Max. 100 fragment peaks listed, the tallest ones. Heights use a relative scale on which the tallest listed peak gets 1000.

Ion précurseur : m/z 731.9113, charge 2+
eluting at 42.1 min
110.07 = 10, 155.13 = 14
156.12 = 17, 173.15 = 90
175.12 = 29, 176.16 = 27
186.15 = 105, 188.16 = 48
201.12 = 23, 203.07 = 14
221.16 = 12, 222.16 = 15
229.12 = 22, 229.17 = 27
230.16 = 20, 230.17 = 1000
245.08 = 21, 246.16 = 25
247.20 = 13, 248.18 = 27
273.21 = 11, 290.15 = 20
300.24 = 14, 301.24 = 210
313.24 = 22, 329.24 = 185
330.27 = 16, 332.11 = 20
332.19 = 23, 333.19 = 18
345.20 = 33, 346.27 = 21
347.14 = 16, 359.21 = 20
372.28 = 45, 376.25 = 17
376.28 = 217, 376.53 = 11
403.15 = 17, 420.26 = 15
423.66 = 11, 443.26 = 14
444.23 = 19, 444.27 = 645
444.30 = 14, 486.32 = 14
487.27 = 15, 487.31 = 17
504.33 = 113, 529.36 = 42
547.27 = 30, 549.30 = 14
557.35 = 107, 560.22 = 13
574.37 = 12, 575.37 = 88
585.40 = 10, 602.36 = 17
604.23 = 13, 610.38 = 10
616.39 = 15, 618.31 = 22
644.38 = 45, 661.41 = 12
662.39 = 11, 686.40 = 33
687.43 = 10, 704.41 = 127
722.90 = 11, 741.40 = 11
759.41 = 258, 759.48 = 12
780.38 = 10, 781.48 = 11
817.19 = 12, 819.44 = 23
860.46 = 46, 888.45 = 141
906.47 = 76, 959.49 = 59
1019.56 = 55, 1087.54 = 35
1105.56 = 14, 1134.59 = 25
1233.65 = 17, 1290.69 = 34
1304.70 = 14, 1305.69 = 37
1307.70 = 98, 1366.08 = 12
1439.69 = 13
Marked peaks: y1 +K(tmt) at 376.28; y2 +Q at 504.33; y3 +A at 575.37; y4 +E at 704.41; y5 +D at 819.44; y6 +S at 906.47; y7 +I at 1019.56; y8 +D at 1134.59; b1 +(tmt)-V at 329.24; b2 +D at 444.27; b3 +I at 557.35; b4 +S at 644.38; b5 +D at 759.41; b6 +E at 888.45; b7 +A at 959.49; b8 +Q at 1087.54; y2-H2O at 486.32; y2-NH3 at 487.31; y4-H2O at 686.40; b5-H2O at 741.40; a1 at 301.24; a3 at 529.36; a4 at 616.39; a6 at 860.46; internal-IS at 201.12; internal-SD at 203.07; internal-DI at 229.12; internal-DE at 245.08; internal-SDE at 332.11; internal-SDEA at 403.15; cleaved tag at 230.17
Best candidate: (tmt)-VDISDEAQK(tmt)
Probability: 0.99
Modified residues: a TMT 6/10/11-plex tag on the N-terminus and a TMT 6/10/11-plex tag on K9; Elemental formula: C57[13C]8H109N13[15N]2O22; Share of listed intensity explained: 74%; Bond coverage: 8 of 8; Order taken from the database: none

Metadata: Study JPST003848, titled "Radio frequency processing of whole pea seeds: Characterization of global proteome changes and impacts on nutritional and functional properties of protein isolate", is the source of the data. This sample is of Lathyrus oleraceus subsp. oleraceus origin. The proteins had been digested by trypsin. Fragmentation: HCD; instrument: Q Exactive.